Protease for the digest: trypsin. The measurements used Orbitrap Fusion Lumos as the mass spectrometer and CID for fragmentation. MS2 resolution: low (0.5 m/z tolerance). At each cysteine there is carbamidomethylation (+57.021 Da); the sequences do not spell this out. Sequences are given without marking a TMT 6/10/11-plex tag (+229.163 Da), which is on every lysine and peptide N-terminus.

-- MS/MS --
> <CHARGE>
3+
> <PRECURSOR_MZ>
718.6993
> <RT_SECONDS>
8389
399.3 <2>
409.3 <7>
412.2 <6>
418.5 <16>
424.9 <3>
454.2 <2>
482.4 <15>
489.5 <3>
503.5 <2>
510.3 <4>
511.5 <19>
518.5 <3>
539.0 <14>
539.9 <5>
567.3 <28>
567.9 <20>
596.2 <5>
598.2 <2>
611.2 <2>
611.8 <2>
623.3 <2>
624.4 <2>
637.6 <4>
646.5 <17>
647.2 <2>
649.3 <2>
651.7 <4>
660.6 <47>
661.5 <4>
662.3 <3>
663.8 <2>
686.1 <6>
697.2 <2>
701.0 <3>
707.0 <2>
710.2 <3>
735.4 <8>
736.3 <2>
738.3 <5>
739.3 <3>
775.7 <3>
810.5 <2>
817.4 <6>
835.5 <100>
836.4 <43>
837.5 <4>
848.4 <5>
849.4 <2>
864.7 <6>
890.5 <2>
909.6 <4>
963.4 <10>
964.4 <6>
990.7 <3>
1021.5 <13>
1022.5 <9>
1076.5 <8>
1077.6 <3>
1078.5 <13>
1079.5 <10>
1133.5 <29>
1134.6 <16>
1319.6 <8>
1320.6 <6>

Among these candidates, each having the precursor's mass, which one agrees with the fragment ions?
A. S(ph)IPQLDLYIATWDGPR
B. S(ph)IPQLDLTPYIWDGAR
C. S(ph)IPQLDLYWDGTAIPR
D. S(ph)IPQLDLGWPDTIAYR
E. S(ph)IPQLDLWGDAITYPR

Answer D: S(ph)IPQLDLGWPDTIAYR. Matches among the b and y ions: 9 for A, 11 for B, 9 for C, 18 for D and 13 for E.

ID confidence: high
Peak assignments: 835.5 is y7, 660.6 is b9²⁺, 836.4 is y7 M+1, 1133.5 is b8, 567.3 is b8²⁺, 511.5 is y8²⁺, 1134.6 is b8 M+1, 418.5 is y7²⁺, 482.4 is b6²⁺, 1021.5 is y8, 1078.5 is y9, 963.4 is b6, 1079.5 is y9 M+1, 1022.5 is y8 M+1, 1319.6 is b9, 1076.5 is b7, 735.4 is b4, 409.3 is y3, 1320.6 is b9 M+1, 964.4 is b6 M+1, 412.2 is b2-H3PO4, 596.2 is y10²⁺, 848.4 is b5, 738.3 is y6, 510.3 is b2, 518.5 is b8-H3PO4²⁺, 1077.6 is b7 M+1, 849.4 is b5 M+1, 623.3 is y5, 736.3 is b4 M+1